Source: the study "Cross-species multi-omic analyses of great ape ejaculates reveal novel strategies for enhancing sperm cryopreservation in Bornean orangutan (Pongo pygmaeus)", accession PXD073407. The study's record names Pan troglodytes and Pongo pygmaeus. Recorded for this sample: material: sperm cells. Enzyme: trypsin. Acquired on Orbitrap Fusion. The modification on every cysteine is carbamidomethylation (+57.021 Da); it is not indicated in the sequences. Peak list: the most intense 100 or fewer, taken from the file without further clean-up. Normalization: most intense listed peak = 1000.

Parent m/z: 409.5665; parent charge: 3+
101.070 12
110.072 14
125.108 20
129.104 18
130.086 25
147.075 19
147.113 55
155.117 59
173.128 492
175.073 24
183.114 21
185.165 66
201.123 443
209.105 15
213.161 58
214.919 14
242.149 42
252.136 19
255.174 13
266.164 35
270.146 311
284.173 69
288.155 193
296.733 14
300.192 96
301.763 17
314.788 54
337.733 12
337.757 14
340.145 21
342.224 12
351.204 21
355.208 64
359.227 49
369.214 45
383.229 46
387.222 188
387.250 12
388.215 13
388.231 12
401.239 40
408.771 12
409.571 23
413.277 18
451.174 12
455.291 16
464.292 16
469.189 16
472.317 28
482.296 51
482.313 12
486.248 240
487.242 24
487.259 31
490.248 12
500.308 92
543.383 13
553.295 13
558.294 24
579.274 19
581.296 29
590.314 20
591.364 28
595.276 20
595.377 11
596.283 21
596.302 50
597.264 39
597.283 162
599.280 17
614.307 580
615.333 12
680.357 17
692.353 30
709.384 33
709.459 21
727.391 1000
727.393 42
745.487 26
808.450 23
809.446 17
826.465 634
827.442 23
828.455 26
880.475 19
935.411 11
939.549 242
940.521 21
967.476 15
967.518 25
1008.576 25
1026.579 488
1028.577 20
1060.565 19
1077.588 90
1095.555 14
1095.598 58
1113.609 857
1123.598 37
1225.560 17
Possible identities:
  LSSLVIQMAHK, 0.99
Monoisotopic mass: 1225.6853 Da
Error: -6.2 ppm
Bonds covered: 10 of 10
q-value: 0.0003
Residues the ladder does not order: none
Fragment assignments:
- imm. Q, 101.070
- imm. H, 110.072
- y1-H2O+, 129.104
- y1-NH3+, 130.086
- internal SS-CO, 147.075
- y1+, 147.113
- a2+, 173.128
- internal SS, 175.073
- b2-H2O+, 183.114
- internal LV-CO, 185.165
- b2+, 201.123
- internal AH, 209.105
- internal LV, 213.161
- internal IQ, 242.149
- b3-H2O+, 270.146
- y2+, 284.173
- b3+, 288.155
- internal SLV, 300.192
- internal MAH, 340.145
- y3+, 355.208
- b4-H2O+, 383.229
- internal SSLV, 387.222
- b4+, 401.239
- prec+++, 409.571
- internal SLVI, 413.277
- b5-H2O+, 482.296
- y4+, 486.248
- b5+, 500.308
- b6-H2O+, 595.377
- y5-NH3+, 597.283
- y5+, 614.307
- y6+, 727.391
- y7+, 826.465
- y8+, 939.549
- y9+, 1026.579
- y10-H2O+, 1095.598
- y10+, 1113.609